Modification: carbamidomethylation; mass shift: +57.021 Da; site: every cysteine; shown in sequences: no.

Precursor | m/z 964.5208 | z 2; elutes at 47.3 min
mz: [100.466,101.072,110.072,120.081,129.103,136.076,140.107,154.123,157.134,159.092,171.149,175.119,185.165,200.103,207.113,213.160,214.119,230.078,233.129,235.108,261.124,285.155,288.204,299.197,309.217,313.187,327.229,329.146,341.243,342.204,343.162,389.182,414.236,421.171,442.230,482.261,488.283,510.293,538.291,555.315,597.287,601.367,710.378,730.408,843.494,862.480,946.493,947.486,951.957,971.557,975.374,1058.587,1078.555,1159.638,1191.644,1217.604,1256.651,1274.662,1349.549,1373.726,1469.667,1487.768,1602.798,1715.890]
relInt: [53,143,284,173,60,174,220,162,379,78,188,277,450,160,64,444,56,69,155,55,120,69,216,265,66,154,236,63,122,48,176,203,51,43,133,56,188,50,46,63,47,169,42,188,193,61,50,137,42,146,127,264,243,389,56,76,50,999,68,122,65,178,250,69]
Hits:
#1 VLLDNVDTSQLELAELR [99%]
Mods: none | Elemental formula: C83H142N22O30 | Error: +0.4 ppm | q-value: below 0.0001 | Neutral mass: 1927.027 Da
Identified fragments: 1274.662 y11, 185.165 a2, 213.160 b2, 1159.638 y10, 175.119 y1, 1058.587 y9, 1602.798 y14, 288.204 y2, 843.494 y7, 730.408 y6, 488.283 y4, 1487.768 y13, 343.162 LDN internal, 601.367 y5, 971.557 y8, 101.072 imm Q, 442.230 LDNV internal, 1373.726 y12, 230.078 DN internal, 1715.890 y15, 555.315 b5, 329.146 DNV internal, 214.119 NV internal, 1256.651 y11-H2O, 342.204 LLD internal, 538.291 b5-NH3

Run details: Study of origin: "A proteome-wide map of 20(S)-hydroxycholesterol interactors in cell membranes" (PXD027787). The sample was prepared from Mus musculus. The sample: strain: NIH3T3; material: cell lysate; extract: biotinylated 20(S)-hydroxycholesterol probe pulldown. Proteins were cut into peptides with trypsin. The fragments were produced by HCD.